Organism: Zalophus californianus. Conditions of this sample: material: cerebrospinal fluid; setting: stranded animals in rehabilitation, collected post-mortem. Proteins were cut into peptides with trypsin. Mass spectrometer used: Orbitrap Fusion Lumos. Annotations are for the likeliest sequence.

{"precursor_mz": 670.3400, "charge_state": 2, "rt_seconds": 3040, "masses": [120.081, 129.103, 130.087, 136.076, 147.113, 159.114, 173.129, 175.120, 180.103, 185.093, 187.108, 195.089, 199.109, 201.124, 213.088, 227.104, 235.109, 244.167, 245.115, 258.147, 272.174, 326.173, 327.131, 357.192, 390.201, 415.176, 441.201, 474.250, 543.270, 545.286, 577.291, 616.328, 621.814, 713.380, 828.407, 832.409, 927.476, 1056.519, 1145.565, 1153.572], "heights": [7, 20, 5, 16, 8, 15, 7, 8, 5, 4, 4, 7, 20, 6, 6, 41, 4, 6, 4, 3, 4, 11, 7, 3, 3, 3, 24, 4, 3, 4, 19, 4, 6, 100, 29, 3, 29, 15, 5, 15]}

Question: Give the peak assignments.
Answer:
- y1, 175.120
- y2, 272.174
- y4, 474.250
- y5, 545.286
- y6, 616.328
- y7, 713.380
- y7 2+, 357.192
- y8, 828.407
- y9, 927.476
- y10, 1056.519
- y11, 1153.572
- y11 2+, 577.291
- b2, 187.108
- a2, 159.114
- internal-DP-CO, 185.093
- internal-PE-CO, 199.109
- internal-DP, 213.088
- internal-PE, 227.104
- internal-VPE, 326.173
- internal-PEVD, 441.201

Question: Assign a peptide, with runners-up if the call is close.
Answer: SVPEVDPAAAMPR
Chance of being right: 99%

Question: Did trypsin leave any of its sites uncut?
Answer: The peptide contains none.

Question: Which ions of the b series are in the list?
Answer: b2.

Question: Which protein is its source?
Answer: TOM1-like protein 2 isoform X1 (TOM1L2, A0A6J2FMU7), residues 168 to 180.

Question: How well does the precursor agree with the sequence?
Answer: Since the calculated m/z is 670.3374, the error works out to +3.9 ppm.